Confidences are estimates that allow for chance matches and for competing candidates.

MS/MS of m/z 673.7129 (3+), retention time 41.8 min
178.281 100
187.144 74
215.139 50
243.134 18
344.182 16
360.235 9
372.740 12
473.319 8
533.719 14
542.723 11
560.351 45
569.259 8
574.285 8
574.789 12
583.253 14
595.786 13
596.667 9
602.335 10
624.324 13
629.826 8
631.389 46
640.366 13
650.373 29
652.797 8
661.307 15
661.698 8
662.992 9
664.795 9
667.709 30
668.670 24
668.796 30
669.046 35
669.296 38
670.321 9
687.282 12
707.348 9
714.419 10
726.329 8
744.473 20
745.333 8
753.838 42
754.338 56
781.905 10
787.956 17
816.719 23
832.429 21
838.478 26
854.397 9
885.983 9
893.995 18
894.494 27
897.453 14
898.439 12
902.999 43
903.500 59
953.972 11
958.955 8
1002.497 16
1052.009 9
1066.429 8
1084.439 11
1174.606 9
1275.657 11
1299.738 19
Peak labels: y3 +GRK (360.235), y4 +L (473.319), y5 +S (560.351), y6 +A (631.389), y7 +L (744.473), y7++ (372.740), y13 (1299.738), y13++ (650.373), y14++ +K (714.419), y15++ +F (787.956), y16++ +T (838.478), y17++ +E (902.999), y17+++ (602.335), b2 +TL (215.139), b3 +E (344.182), b11 (1174.606), b12 +T (1275.657), y17-H2O++ (893.995), y17-NH3++ (894.494), b5-H2O (574.285), b12-NH3++ (629.826), a2 (187.144), prec-H2O+++ (667.709), int(LE) (243.134), y17++ iso1 (903.500)
Best candidate: TLETFKPVNSGTLASLGRK
Certainty: firm, 99%
Molecular formula: C89H151N25O28 | Precursor mass error: +0.4 ppm | Explained intensity: 47% | Protein's organism: Bacillus subtilis | Observed mass: 2018.117 Da | Stretches of unproven order: T1-L2, P7-G11, G17-K19

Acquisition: Sample source (organism): Bacillus subtilis subsp. subtilis str. 168. In-cell crosslinking mass spectrometry with the cleavable crosslinker DSSO was used to map protein-protein interactions in Bacillus subtilis. For this dataset the soluble proteome of crosslinked cells was separated by protein size exclusion chromatography into pools, each digested, with crosslinked peptides enriched and fractionated by cation exchange and peptide size exclusion chromatography before LC-MS; results were used to validate AlphaFold-Multimer models. The sample: strain: 168; material: cells, soluble proteome; treatment: in-cell crosslinking with DSSO; extract: crosslinked peptides enriched by cation exchange and size exclusion chromatography. Digestion: trypsin. Instrument: Orbitrap Fusion Lumos.